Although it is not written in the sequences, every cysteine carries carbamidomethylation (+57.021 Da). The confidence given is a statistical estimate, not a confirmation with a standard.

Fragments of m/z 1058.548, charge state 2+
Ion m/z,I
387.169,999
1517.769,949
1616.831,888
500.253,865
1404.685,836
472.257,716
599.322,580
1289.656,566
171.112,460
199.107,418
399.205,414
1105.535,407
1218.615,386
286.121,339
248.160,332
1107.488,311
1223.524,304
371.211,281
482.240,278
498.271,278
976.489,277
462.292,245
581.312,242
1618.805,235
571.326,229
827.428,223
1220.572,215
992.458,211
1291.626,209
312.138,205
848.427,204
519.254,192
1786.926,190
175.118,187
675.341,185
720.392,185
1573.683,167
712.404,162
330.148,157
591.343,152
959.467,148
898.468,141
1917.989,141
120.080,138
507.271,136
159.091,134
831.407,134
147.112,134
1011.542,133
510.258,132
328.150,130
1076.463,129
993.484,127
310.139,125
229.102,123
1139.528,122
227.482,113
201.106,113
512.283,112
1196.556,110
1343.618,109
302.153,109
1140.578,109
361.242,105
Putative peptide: TPMGIVLDALEQQEETITK (firm)
Chemical formula: C91H154N22O33S; Bonds covered: 16 of 18; Protein match: PRA1 family protein 3 (ARL6IP5, Q5E9M1); Taxon: Bos taurus; Measured neutral mass: 2115.081 Da; Order not shown by the fragments: T1-P2, Q13-E14
Peak assignments: y1 +K = 147.112, y2 +T = 248.160, y3 +I = 361.242, y4 +T = 462.292, y5 +E = 591.343, y7 +QE = 848.427, y8 +Q = 976.489, y9 +E = 1105.535, y10 +L = 1218.615, y11 +A = 1289.656, y12 +D = 1404.685, y13 +L = 1517.769, y14 +V = 1616.831, y16 +GI = 1786.926, y17 +M = 1917.989, b2 +TP = 199.107, b3 +M = 330.148, b4 +G = 387.169, b5 +I = 500.253, b6 +V = 599.322, b7 +L = 712.404, b8 +D = 827.428, b9 +A = 898.468, b10 +L = 1011.542, b11 +E = 1140.578, y7-NH3 = 831.407, y8-NH3 = 959.467, b3-H2O = 312.138, b5-H2O = 482.240, b6-H2O = 581.312, a2 = 171.112, a3 = 302.153, a5 = 472.257, a6 = 571.326, int. PM-CO = 201.106, int. PM = 229.102, int. PMG = 286.121, int. PMGI = 399.205, int. PMGIV = 498.271

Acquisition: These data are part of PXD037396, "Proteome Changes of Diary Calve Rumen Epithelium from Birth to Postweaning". The sample comes from Bos taurus. Recorded for this sample: strain: Holstein; material: rumen epithelium. Proteolysis was carried out with trypsin. Instrument: Q Exactive HF (fragmentation by HCD).